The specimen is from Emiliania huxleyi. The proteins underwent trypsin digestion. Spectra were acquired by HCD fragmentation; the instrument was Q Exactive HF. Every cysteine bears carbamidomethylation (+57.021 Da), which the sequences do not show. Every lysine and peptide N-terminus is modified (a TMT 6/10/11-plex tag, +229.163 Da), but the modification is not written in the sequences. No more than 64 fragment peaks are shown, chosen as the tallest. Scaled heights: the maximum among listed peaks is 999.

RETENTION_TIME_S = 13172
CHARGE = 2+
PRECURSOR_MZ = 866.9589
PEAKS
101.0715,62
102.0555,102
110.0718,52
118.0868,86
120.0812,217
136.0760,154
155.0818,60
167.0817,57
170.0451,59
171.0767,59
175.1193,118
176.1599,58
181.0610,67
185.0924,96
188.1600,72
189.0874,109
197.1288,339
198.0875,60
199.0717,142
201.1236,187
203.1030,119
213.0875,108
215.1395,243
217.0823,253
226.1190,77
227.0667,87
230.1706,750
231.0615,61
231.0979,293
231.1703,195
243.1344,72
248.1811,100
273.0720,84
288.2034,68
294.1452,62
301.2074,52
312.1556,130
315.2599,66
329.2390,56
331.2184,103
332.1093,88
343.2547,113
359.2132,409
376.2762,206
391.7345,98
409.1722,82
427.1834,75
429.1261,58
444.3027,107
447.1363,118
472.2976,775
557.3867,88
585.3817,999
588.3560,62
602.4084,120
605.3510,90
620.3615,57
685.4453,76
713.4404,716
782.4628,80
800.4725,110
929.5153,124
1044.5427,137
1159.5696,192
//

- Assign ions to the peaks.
  y(1) at 118.09; y(2) at 231.17; b(1) at 359.21; b(2) at 472.30; b(3) at 585.38; b(4) at 713.44; b(5) at 800.47; b(6) at 929.52; b(7) at 1044.54; b(8) at 1159.57; b(5)-H2O at 782.46; a(1) at 331.22; a(2) at 444.30; a(3) at 557.39; a(4) at 685.45; internal SE-CO at 189.09; internal LT-H2O at 197.13; internal SE-H2O at 199.07; internal TE-CO at 203.10; internal TE-H2O at 213.09; internal LT at 215.14; internal SE at 217.08; internal DD at 231.06; internal TE at 231.10; internal EI at 243.13; internal SED at 332.11; internal SEDD at 447.14; imm Q at 101.07; imm E at 102.06; cleaved tag at 230.17

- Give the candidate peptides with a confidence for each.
  1. ELLQSEDDLTEIV (high)

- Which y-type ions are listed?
  y1 and y2.

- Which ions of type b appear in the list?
  b1, b2, b3, b4, b5, b6, b7 and b8.

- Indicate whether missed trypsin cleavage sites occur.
  No missed sites.